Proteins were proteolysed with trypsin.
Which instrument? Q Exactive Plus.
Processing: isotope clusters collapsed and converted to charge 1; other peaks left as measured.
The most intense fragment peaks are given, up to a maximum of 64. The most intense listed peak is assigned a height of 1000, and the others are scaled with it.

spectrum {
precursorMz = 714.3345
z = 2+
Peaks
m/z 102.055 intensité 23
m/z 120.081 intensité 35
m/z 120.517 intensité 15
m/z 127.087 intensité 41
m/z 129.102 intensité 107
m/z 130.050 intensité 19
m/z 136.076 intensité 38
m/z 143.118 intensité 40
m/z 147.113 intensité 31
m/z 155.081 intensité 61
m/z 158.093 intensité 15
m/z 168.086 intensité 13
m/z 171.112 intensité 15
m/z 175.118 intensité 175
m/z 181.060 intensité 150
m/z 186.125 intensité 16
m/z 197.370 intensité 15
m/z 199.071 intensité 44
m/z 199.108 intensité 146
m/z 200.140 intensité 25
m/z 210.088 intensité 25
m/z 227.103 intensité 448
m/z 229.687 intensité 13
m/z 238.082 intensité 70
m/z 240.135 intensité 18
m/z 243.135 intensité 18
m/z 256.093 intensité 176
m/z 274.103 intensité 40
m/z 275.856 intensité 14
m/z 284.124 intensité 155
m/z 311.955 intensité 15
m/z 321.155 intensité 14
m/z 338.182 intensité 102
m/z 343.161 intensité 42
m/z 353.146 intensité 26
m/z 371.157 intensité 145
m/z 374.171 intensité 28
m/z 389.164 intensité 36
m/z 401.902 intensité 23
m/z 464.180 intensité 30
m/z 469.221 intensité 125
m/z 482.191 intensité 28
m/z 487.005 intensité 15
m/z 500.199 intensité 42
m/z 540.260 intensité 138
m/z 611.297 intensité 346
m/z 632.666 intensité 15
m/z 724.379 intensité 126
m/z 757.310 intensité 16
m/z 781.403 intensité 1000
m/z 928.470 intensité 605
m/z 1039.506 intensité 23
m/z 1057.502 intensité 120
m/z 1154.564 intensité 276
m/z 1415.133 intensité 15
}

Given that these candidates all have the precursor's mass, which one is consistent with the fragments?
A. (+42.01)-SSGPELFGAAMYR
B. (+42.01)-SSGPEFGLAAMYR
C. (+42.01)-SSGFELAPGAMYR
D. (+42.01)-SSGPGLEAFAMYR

B, sequence (+42.01)-SSGPEFGLAAMYR.

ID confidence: near certain
Annotation: a1+ (102.06), immonium F (120.08), GP-CO internal (127.09), b1+ (130.05), immonium Y (136.08), GL-CO internal (143.12), GP internal (155.08), y1-NH3+ (158.09), GL internal (171.11), y1+ (175.12), b2-H2O+ (199.07), PE-CO internal (199.11), PE internal (227.10), b3-H2O+ (256.09), b3+ (274.10), GPE internal (284.12), y2-NH3+ (321.16), y2+ (338.18), a4+ (343.16), b4-H2O+ (353.15), b4+ (371.16), PEF internal (374.17), y3+ (469.22), b5-H2O+ (482.19), b5+ (500.20), y4+ (540.26), y5+ (611.30), y6+ (724.38), y7+ (781.40), y8+ (928.47), y9-H2O+ (1039.51), y9+ (1057.50), y10+ (1154.56)